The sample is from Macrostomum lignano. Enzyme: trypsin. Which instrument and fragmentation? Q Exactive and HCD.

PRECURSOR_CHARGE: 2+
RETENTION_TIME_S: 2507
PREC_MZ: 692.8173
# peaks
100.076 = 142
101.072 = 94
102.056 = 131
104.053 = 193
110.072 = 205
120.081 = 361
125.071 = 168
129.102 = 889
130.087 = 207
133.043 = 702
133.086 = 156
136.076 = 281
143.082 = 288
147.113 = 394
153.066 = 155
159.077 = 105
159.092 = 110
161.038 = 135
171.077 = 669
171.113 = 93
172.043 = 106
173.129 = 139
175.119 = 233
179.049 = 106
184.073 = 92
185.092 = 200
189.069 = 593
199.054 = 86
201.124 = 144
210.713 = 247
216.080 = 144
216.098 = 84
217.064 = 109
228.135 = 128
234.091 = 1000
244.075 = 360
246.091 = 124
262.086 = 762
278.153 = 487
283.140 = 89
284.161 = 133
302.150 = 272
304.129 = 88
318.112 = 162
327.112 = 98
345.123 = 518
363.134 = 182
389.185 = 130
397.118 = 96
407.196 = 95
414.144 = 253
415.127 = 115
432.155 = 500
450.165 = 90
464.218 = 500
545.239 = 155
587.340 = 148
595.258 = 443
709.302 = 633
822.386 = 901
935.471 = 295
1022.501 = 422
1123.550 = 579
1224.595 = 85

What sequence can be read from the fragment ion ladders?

The precursor's neutral mass is 1383.620 Da, given m/z 692.8173 and charge 2+.

The y series is read from the C-terminus and starts from water plus a proton (19.018):
y1 147.113: +128.095 = K
y2 278.153: +131.040 = M
y3 407.196: +129.043 = E
y4 464.218: +57.022 = G
y5 595.258: +131.040 = M
y6 709.302: +114.044 = N
y7 822.386: +113.084 = L/I
y8 935.471: +113.085 = L/I
y9 1022.501: +87.030 = S
y10 1123.550: +101.049 = T
y11 1224.595: +101.045 = T
Remaining mass between the last y ion and MH+: 160.03 = C(+57.02)

b ladder, read from the N-terminal end, beginning with a proton (1.007):
b2 262.086: +261.079 = a gap (could be C(+57.02) + T, or M(+15.99) + N, in either order)
b3 363.134: +101.048 = T
b4 450.165: +87.031 = S

Calculated mass 1383.620 Da; matched peptide C[Carbamidomethyl]TTSILNMGEMK. The ladders do not distinguish L from I.

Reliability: very strong, 99%
Ion assignments:
147.113	y1+
278.153	y2+
407.196	y3+
464.218	y4+
595.258	y5+
709.302	y6+
822.386	y7+
935.471	y8+
1022.501	y9+
1123.550	y10+
1224.595	y11+
262.086	b2+
363.134	b3+
450.165	b4+
129.102	y1-H2O+
130.087	y1-NH3+
389.185	y3-H2O+
244.075	b2-H2O+
345.123	b3-H2O+
432.155	b4-H2O+
545.239	b5-H2O+
133.043	a1+
234.091	a2+
173.129	SI-CO internal
189.069	MG internal
201.124	SI internal
228.135	LN internal
246.091	NM internal
318.112	MGE internal
102.056	imm. E
104.053	imm. M